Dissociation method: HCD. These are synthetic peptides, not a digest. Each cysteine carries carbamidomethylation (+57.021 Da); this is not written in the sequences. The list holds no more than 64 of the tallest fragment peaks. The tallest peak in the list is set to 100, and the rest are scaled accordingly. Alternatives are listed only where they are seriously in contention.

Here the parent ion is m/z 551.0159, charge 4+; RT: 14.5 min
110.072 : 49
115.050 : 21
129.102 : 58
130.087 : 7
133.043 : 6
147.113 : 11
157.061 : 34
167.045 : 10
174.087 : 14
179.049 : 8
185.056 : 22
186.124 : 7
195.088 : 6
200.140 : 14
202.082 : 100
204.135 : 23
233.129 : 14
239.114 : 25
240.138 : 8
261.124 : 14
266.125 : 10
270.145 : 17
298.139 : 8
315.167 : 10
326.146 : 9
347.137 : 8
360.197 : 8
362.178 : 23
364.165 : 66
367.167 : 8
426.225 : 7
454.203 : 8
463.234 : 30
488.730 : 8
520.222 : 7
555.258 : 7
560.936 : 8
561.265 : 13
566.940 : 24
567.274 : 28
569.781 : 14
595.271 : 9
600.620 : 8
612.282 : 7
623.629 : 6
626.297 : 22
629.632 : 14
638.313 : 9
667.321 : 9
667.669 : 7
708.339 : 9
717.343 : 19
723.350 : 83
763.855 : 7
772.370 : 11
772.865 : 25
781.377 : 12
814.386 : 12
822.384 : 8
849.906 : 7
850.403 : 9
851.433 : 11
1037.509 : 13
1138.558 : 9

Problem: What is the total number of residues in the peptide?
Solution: It contains 20 residues.

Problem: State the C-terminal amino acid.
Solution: K, that is, lysine.

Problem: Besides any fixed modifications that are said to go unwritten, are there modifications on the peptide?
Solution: No reportable modification.

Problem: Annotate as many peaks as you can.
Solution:
147.113 y1 +K
204.135 y2 +G
364.165 y3 +C
463.234 y4 +V
626.297 y5 +Y
723.350 y6 +P
362.178 y6++
426.225 y7++ +K
1037.509 y9 +GE
1138.558 y10 +T
569.781 y10++
638.313 y11++ +H
717.343 y13++ +GT
781.377 y14++ +Q
849.906 y15++ +H
566.940 y15+++
600.620 y16+++ +T
629.632 y17+++ +S
667.321 y18+++ +L
202.082 b2 +SN
315.167 b3 +L
129.102 y1-H2O
130.087 y1-NH3
186.124 y2-H2O
347.137 y3-NH3
561.265 y10-NH3++
708.339 y13-H2O++
772.370 y14-H2O++
772.865 y14-NH3++
185.056 b2-NH3
298.139 b3-NH3
174.087 a2
233.129 int PY-CO
239.114 int TH
261.124 int PY
266.125 int HQ
326.146 int STH
454.203 int STHQ
520.222 int PYVC
110.072 H immonium
133.043 C(cam) immonium
567.274 y15+++ isotope
850.403 y15++ isotope

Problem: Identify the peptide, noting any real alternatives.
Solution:
  SNLSTHQGTHTGEKPYVCGK [99%]

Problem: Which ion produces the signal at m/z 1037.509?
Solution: The peak at m/z 1037.509 is assigned to y9, which represents the last 9 residues (GEKPYVCGK), charge 1+.

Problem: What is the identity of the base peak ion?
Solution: m/z 202.082, ion b2, the first 2 residues (SN), charge 1+.